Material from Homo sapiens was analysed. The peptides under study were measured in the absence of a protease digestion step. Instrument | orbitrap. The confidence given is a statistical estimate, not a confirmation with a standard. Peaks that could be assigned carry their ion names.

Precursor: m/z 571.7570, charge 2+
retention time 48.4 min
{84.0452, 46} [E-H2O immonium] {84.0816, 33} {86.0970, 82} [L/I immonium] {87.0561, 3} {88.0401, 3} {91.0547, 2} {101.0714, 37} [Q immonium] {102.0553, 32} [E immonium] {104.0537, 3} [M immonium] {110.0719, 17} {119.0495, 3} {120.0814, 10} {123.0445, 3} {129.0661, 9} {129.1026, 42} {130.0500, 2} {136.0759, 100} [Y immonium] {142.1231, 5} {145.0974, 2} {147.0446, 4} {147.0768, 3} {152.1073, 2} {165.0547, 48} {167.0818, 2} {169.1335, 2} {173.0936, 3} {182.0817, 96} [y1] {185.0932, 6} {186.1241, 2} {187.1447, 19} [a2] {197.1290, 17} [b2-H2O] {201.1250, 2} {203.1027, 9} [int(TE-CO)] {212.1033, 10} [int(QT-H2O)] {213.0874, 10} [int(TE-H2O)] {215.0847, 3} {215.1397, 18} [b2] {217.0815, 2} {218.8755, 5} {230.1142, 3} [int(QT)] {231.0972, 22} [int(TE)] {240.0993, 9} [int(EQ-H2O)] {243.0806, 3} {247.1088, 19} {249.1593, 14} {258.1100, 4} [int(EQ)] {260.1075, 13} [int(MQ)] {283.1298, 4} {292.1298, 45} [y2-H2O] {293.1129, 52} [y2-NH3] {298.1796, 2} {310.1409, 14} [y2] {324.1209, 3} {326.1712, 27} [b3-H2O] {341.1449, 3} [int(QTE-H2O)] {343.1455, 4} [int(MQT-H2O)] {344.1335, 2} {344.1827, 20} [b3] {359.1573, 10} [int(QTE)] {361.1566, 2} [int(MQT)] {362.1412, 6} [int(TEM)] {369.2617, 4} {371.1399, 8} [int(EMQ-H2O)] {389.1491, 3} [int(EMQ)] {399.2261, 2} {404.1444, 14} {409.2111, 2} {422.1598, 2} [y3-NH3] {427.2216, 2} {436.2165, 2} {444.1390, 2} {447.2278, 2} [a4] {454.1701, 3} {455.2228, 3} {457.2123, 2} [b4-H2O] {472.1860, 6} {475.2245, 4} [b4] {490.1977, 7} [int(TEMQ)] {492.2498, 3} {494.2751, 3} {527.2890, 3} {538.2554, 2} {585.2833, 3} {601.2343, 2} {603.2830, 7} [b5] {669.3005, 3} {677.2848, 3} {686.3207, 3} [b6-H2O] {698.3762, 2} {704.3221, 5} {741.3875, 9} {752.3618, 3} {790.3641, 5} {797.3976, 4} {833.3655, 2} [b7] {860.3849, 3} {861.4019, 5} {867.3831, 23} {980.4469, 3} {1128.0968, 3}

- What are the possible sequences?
  LTEMQTEQY - 0.99

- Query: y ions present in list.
  y1 and y2.

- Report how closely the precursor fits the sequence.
  The error is +2.9 ppm relative to the theoretical m/z of 571.7553.

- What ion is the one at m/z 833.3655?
  The peak at m/z 833.3655 comes from b7, that is, the first 7 residues (LTEMQTE), charge 1+.

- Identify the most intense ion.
  m/z 136.0759 represents Y immonium, namely the immonium ion of tyrosine.